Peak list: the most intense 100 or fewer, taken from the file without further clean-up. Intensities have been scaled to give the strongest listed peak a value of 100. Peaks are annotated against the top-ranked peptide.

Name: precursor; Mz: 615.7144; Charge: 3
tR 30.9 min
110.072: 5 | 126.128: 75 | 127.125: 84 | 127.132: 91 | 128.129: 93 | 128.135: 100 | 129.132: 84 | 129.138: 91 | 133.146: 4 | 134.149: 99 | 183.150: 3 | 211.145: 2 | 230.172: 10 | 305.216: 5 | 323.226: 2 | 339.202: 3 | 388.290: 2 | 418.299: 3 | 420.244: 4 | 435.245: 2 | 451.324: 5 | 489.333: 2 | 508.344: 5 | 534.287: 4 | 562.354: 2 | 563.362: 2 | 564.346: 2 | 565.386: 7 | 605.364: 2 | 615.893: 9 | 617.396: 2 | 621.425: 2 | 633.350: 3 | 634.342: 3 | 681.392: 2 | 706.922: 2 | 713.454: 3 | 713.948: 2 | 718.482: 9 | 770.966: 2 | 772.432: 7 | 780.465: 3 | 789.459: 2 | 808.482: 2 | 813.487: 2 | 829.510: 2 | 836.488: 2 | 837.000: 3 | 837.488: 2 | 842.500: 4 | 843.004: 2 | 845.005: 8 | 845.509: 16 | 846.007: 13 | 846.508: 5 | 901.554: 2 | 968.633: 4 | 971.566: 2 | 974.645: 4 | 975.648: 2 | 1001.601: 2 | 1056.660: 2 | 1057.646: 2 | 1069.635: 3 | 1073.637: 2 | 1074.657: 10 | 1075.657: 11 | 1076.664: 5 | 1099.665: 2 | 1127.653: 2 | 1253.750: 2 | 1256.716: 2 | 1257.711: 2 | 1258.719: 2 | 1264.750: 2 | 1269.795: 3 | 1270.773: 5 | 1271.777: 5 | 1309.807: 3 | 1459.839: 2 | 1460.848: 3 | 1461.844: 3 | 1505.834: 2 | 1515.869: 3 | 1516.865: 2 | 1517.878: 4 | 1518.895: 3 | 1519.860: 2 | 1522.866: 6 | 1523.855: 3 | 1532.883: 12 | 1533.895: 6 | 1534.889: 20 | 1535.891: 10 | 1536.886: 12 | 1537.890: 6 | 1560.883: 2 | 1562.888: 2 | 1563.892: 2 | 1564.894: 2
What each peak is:
451.324: y1 +K(+304.21)
508.344: y2 +G
621.425: y3 +L
718.482: y4 +P
1056.660: y7 +PLQ
713.454: y10++ +NVR
420.244: b1 +(+304.21)-D
534.287: b2 +N
633.350: b3 +V
789.459: b4 +R
1127.653: b7 +PLQ
829.510: y5-NH3
772.432: b4-NH3
435.245: b5-NH3++
605.364: a3
1099.665: a7
305.216: intact tag
126.128: reporter
127.125: reporter
127.132: reporter
128.129: reporter
128.135: reporter
129.132: reporter
129.138: reporter
133.146: reporter
134.149: reporter
Top hit: (+304.21)-DNVRPLQPLGK(+304.21), probability 0.99
Modified residues: a TMTpro tag on the N-terminus and a TMTpro tag on K11; Chemical formula: C70[13C]14H143N19[15N]4O22; Error: +4.6 ppm; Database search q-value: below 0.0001; Protein: Carbonic anhydrase 4 (Ca4, Q64444); Organism: Mus musculus; Order not fixed by the main ion series: P5-Q7

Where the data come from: Origin (species): Mus musculus. Sample details: material: medial prefrontal cortex. The peptides come from proteins digested with trypsin. The mass spectrometer was Orbitrap Fusion Lumos.